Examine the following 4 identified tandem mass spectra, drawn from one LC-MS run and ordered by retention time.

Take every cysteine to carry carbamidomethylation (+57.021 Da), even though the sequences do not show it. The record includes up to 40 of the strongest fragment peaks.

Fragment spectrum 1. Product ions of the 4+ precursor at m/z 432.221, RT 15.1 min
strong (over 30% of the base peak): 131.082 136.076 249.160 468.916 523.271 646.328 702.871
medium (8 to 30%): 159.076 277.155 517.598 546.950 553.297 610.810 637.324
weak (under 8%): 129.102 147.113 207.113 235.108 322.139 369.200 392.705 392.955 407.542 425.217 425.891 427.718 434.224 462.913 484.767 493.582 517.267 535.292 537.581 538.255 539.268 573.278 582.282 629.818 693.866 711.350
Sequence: SAYLADHQRIHTGEK (0.99)
PTMs: none; Monoisotopic mass: 1724.8594 Da; Precursor neutral mass: 1724.855 Da
Fragment assignments: [(129.102, "y1-H2O"), (131.082, "a2"), (136.076, "Y immonium"), (147.113, "y1"), (159.076, "b2"), (207.113, "int(AY-CO)"), (235.108, "int(AY)"), (249.160, "int(YL-CO)"), (277.155, "int(YL)"), (322.139, "b3"), (369.200, "y9+++"), (392.705, "y13++++"), (392.955, "y13++++ iso1"), (407.542, "y10+++"), (427.718, "precursor-H2O++++"), (434.224, "y4"), (468.916, "y12+++"), (484.767, "y8++"), (523.271, "y13+++"), (546.950, "y14+++"), (553.297, "y9++"), (610.810, "y10++"), (637.324, "y11-H2O++"), (646.328, "y11++"), (693.866, "y12-H2O++"), (702.871, "y12++")]

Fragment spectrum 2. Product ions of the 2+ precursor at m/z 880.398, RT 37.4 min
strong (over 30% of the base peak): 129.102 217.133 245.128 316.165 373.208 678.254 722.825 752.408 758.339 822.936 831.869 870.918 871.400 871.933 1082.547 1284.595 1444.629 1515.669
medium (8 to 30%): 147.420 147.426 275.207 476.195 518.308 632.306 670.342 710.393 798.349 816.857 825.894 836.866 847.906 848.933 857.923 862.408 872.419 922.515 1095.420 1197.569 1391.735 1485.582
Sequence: PFACSDCGLSFGWKK (0.99)
PTMs: only the fixed ones; Monoisotopic mass: 1758.7858 Da; Precursor neutral mass: 1758.781 Da
Fragment assignments: [(129.102, "y1-H2O"), (217.133, "a2"), (245.128, "b2"), (275.207, "y2"), (316.165, "b3"), (476.195, "b4"), (518.308, "y4"), (678.254, "b6"), (722.825, "y12++"), (752.408, "y6"), (758.339, "y13++"), (831.869, "y14++"), (871.400, "precursor-H2O++"), (922.515, "y8"), (1082.547, "y9"), (1095.420, "b10"), (1197.569, "y10"), (1284.595, "y11"), (1444.629, "y12"), (1485.582, "b13"), (1515.669, "y13")]

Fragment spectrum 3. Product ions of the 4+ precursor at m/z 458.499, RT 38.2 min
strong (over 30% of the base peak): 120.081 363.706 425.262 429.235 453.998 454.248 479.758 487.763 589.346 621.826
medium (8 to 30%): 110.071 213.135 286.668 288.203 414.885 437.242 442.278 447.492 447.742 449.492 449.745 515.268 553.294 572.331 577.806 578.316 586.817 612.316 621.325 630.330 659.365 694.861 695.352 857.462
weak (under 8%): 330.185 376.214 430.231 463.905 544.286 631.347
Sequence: RTALFHFTPTSFHLR (0.99)
PTMs: none; Monoisotopic mass: 1829.9689 Da; Precursor neutral mass: 1829.967 Da
Fragment assignments: [(110.071, "H immonium"), (120.081, "F immonium"), (213.135, "y3++"), (286.668, "y4++"), (288.203, "y2"), (330.185, "y5++"), (363.706, "b6++"), (414.885, "y10+++"), (425.262, "y3"), (429.235, "y7++"), (437.242, "b7++"), (442.278, "b4"), (453.998, "precursor-H2O++++"), (454.248, "precursor-H2O++++ iso1"), (463.905, "y11+++"), (479.758, "y8++"), (487.763, "b8++"), (515.268, "b13+++"), (544.286, "y9-H2O++"), (553.294, "y9++"), (572.331, "y4"), (577.806, "b10-H2O++"), (586.817, "b10++"), (589.346, "b5"), (621.325, "b11-H2O++"), (621.826, "y10++"), (630.330, "b11++"), (659.365, "y5"), (694.861, "b12-H2O++"), (695.352, "y11++"), (857.462, "y7")]

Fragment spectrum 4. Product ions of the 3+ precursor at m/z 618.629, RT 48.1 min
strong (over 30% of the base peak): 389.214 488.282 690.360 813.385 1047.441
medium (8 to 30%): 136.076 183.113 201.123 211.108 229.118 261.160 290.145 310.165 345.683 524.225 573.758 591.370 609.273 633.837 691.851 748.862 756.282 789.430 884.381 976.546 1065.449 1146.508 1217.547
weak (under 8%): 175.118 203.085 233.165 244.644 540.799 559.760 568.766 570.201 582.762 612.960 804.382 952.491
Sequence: EVEDDWKYVAMVVDR (0.99)
PTMs: none; Monoisotopic mass: 1852.8665 Da; Precursor neutral mass: 1852.865 Da
Fragment assignments: [(136.076, "Y immonium"), (175.118, "y1"), (201.123, "a2"), (203.085, "int(AM)"), (211.108, "b2-H2O"), (229.118, "b2"), (244.644, "y4++"), (290.145, "y2"), (310.165, "y5++"), (345.683, "y6++"), (389.214, "y3"), (488.282, "y4"), (524.225, "b8-H2O++"), (540.799, "y9++"), (570.201, "b5-H2O"), (573.758, "b9-H2O++"), (582.762, "b9++"), (609.273, "b10-H2O++"), (633.837, "y10++"), (690.360, "y6"), (748.862, "y12++"), (756.282, "b6-H2O"), (789.430, "y7"), (804.382, "y13-H2O++"), (813.385, "y13++"), (884.381, "b7-H2O"), (952.491, "y8"), (1047.441, "b8-H2O"), (1065.449, "b8"), (1146.508, "b9-H2O"), (1217.547, "b10-H2O")]

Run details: Recorded for this sample: run type: standard. The peptide ions were fragmented by HCD. The sample consists of synthetic peptides.